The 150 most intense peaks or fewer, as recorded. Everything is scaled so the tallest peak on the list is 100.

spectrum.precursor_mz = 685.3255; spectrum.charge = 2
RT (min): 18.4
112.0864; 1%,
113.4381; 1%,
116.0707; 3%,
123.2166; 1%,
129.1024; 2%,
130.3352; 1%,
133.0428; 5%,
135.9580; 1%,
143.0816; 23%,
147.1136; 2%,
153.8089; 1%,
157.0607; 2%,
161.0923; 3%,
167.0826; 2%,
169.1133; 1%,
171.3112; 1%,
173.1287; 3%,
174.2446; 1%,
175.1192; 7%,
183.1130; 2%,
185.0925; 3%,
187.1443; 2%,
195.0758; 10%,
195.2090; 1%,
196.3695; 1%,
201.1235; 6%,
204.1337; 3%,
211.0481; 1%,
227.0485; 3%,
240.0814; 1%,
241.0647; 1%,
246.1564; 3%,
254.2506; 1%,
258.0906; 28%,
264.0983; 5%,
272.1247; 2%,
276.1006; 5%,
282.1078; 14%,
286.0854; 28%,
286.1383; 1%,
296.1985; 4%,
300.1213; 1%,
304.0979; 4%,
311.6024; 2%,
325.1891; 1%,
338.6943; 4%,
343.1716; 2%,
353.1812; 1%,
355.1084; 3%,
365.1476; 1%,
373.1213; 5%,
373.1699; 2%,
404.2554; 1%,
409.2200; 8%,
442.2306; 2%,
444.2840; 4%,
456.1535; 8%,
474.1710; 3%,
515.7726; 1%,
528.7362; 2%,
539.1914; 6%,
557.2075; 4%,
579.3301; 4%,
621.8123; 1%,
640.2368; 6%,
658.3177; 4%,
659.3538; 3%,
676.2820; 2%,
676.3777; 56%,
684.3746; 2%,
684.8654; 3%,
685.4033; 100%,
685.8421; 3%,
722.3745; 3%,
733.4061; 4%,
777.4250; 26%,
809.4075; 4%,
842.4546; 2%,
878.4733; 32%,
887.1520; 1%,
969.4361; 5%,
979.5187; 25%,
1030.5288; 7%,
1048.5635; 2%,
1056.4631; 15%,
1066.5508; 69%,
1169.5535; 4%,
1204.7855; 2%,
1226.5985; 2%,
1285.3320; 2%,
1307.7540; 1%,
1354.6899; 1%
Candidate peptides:
1. (ac)-TC(cam)STTTPAVYAR (very strong, 99%)
Theoretical neutral mass: 1368.6344 Da
Mass error: +1.5 ppm
Explained intensity: 45%
Source protein: Chymotrypsinogen B2 (CTRB2, Q6GPI1)
Organism: Homo sapiens
Peaks accounted for: 175.1192 y1, 246.1564 y2, 409.2200 y3, 579.3301 y5, 676.3777 y6, 338.6943 y6^2, 777.4250 y7, 878.4733 y8, 979.5187 y9, 1066.5508 y10, 1226.5985 y11, 304.0979 b2, 659.3538 y6-17, 286.0854 b2-18, 373.1213 b3-18, 474.1710 b4-18, 116.0707 a1, 276.1006 a2, 112.0864 immonium R-17, 133.0428 immonium C(cam)

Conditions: Species: Homo sapiens. Digestion of the proteins employed trypsin. The method of fragmentation was HCD.